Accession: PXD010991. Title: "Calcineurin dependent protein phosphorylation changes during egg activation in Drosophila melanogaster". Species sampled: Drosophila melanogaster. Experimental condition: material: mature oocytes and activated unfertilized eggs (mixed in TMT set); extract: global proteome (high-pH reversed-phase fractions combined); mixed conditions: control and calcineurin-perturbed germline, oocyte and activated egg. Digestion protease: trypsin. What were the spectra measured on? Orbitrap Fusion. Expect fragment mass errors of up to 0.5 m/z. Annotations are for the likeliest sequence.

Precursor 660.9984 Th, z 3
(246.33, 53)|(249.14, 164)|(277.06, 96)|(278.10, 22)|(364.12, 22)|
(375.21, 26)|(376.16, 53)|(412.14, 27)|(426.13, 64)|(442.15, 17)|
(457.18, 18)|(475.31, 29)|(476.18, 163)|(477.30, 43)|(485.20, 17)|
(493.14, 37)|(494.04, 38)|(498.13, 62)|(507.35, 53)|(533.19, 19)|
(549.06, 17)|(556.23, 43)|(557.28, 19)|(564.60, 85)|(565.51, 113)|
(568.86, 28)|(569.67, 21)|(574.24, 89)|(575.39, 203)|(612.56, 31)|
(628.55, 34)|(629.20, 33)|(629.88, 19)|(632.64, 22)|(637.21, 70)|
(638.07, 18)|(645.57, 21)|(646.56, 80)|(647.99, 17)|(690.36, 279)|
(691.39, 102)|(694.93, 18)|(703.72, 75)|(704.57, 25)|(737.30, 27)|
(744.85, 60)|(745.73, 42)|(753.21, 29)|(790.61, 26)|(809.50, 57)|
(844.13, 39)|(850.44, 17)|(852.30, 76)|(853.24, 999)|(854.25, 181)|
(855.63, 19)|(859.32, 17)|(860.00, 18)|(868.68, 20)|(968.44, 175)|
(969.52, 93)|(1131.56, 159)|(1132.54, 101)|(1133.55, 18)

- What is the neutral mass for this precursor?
  By the relation M = (m/z − 1.00728) × 3, M is 1979.973 Da.

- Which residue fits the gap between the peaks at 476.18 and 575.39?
  The distance between the peaks is 99.21, which fits the residue mass of valine (V), 99.07.

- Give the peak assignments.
  246.33  y2 +AR
375.21  y3 +E
476.18  y4 +T
575.39  y5 +V
690.36  y6 +D
968.44  y8 +DY
1131.56  y9 +Y
809.50  y11++ +EK[TMT6plex]
277.06  b2 +YL
364.12  b3 +S
493.14  b4 +E
507.35  b6++ +K[TMT6plex]Y
564.60  b7++ +D
646.56  b8++ +Y
868.68  b12++
475.31  b4-H2O
249.14  a2
853.24  y12++ or y7
477.30  y4 13C
691.39  y6 13C
969.52  y8 13C
1132.54  y9 13C

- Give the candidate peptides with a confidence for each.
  {"YLSEK[TMT6plex]YDYDVTEAR": "99%"}

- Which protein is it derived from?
  Eukaryotic translation elongation factor 2 (eEF2, P13060), residues 620 to 633.

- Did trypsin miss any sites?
  Count: 1. Location: after K5.